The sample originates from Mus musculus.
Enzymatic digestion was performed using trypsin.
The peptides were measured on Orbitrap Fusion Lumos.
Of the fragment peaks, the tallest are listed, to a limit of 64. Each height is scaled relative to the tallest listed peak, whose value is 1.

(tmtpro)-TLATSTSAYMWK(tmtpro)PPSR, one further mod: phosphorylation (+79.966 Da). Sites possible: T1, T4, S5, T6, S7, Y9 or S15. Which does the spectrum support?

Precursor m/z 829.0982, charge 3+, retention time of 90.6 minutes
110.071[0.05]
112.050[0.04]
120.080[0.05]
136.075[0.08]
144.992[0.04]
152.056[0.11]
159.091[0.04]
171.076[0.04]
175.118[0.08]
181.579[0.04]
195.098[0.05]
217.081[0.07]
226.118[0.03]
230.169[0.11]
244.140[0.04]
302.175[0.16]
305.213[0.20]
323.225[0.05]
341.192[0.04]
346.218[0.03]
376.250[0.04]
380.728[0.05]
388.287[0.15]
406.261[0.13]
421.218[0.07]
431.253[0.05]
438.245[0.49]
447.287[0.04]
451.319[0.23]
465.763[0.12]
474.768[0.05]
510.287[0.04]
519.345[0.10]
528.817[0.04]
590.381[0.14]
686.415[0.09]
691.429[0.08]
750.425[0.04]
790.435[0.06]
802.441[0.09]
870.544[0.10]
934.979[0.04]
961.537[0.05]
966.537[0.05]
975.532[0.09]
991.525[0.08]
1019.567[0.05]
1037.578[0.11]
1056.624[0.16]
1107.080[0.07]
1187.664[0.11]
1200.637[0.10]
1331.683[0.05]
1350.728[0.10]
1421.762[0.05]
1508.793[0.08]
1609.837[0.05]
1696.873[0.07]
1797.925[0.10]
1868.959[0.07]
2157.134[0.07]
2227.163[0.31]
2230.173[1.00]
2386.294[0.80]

Evidence: b12++ at 975.532, b9 at 1200.637 and b10 at 1331.683. Fits S15. Does not fit Y9. S15 accounts for b12++ at 975.532, b8 at 1037.578 and b9 at 1200.637, which S7 cannot do. Judged by b12++ at 975.532, b8 at 1037.578 and b9 at 1200.637, the fit is to S15 and not to T6. Modification site S15, peptide (tmtpro)-TLATSTSAYMWK(tmtpro)PPS(ph)R.

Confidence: 0.99
Labelled peaks: 175.118 (y1), 406.261 (b1), 519.345 (b2), 590.381 (b3), 691.429 (b4), 966.537 (b7), 1037.578 (b8), 1200.637 (b9), 1331.683 (b10), 975.532 (b12++), 244.140 (y2-H3PO4), 341.192 (y3-H3PO4), 438.245 (y4-H3PO4), 870.544 (y5-H3PO4), 1056.624 (y6-H3PO4), 528.817 (y6-H3PO4++), 1187.664 (y7-H3PO4), 1350.728 (y8-H3PO4), 1421.762 (y9-H3PO4), 1508.793 (y10-H3PO4), 1609.837 (y11-H3PO4), 1696.873 (y12-H3PO4), 1797.925 (y13-H3PO4), 1868.959 (y14-H3PO4), 934.979 (y14-H3PO4++), 991.525 (y15-H3PO4++), 1019.567 (b8-H2O), 750.425 (internal MWK(tmtpro)), 136.075 (Imm-Y), 159.091 (Imm-W), 305.213 (whole tag)